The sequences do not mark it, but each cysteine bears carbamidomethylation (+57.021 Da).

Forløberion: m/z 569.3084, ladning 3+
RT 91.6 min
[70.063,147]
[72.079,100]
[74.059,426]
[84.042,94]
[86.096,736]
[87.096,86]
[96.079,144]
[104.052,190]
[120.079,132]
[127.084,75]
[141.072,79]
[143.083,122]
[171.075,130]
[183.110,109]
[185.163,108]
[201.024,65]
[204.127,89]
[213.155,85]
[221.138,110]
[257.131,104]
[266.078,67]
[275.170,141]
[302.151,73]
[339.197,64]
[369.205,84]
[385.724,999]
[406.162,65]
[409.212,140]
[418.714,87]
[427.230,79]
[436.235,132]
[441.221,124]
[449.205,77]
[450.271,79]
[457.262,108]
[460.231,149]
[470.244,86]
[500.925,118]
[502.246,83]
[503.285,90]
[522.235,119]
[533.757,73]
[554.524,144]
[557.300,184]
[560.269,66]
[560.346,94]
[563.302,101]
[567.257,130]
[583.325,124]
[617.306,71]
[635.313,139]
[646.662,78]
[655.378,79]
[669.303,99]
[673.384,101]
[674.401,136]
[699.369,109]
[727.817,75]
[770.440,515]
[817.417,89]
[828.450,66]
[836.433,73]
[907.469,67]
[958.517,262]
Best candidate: LGMFSVISTPAVEVAGK
How sure: 0.99
Not ruled out: -
Mods: none
Formula: C77H128N18O23S
Calculated mass: 1704.9120 Da
Matched intensity: 49%
Backbone bonds with an ion: 8 of 16
Protein match: Lipoprotein (HFX_1766, I3R5G1)
Measured neutral mass: 1704.903 Da
Order not shown by the fragments: L1-M3, F4-V6, S8-T9, A11-V12, E13-V14, A15-G16
Labelled peaks: 70.06 P immonium, 72.08 V immonium, 74.06 y_1^2, 86.10 L/I immonium, 104.05 M immonium, 120.08 F immonium, 275.17 y_3, 302.15 b_3, 385.72 y_8^2, 503.29 y_5, 563.30 prec-18^3, 617.31 b_6-18, 635.31 b_6, 655.38 y_7-18, 673.38 y_7, 770.44 y_8, 817.42 b_8-18, 958.52 y_10

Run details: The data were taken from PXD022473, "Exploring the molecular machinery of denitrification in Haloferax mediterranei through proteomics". Source species: Haloferax mediterranei ATCC 33500. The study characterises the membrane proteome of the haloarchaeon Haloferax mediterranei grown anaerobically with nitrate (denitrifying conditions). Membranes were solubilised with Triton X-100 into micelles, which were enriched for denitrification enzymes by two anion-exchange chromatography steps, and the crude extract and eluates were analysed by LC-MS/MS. Sample details: strain: R-4 (ATCC 33500); material: membrane fraction (detergent micelles); genotype: wild type; treatment: anaerobic with 50 mM nitrate (denitrifying); time: 6 days anaerobic incubation; medium: 20% salt water with 0.5% yeast extract; extract: Triton X-100 solubilised membrane proteins; method: reversed-phase peptide LC, positive ESI QTOF, Auto MS/MS. The enzyme used for digestion was trypsin. Ion dissociation was performed by CID.